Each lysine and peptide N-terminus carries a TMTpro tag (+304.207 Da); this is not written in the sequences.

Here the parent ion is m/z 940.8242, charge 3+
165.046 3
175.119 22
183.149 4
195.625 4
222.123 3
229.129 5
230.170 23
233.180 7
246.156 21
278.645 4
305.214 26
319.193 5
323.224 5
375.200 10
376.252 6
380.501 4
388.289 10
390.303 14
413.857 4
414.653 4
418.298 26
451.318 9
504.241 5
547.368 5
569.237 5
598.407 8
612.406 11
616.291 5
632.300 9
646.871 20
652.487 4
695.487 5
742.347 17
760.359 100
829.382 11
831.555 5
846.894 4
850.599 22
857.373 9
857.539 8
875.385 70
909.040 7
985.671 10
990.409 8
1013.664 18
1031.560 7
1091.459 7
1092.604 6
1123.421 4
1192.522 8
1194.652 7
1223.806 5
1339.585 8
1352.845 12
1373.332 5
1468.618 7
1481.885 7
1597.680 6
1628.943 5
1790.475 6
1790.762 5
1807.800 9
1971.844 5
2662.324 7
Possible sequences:
#1 LKYPLEEFTTDN(+0.98)QQEEAR	99%
Monoisotopic mass: 2819.4474 Da | Mass error: +1.2 ppm | Bond coverage: 16 of 17 | Protein match: 4-aminobutyrate aminotransferase, mitochondrial (Abat, P61922)
Assignments:
175.119: y(1)+
229.129: y(2)-NH3+
246.156: y(2)+
305.214: cleaved tag
375.200: y(3)+
390.303: a(1)+
418.298: b(1)+
504.241: y(4)+
612.406: b(5)++
632.300: y(5)+
742.347: y(6)-H2O+
760.359: y(6)+
850.599: b(2)+
857.373: y(7)-H2O+
875.385: y(7)+
985.671: a(3)+
990.409: y(8)+
1013.664: b(3)+
1091.459: y(9)+
1223.806: b(5)+
1339.585: y(11)+
1352.845: b(6)+
1468.618: y(12)+
1481.885: b(7)+
1628.943: b(8)+
1790.762: y(15)-NH3+
1807.800: y(15)+

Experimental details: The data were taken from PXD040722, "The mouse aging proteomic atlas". This one is from Mus musculus. The sample: strain: C57BL/6J; genotype: wild type; mixed in run: ages 6, 15, 24 and 30 months. Protease: trypsin. MS used: Orbitrap Fusion Lumos.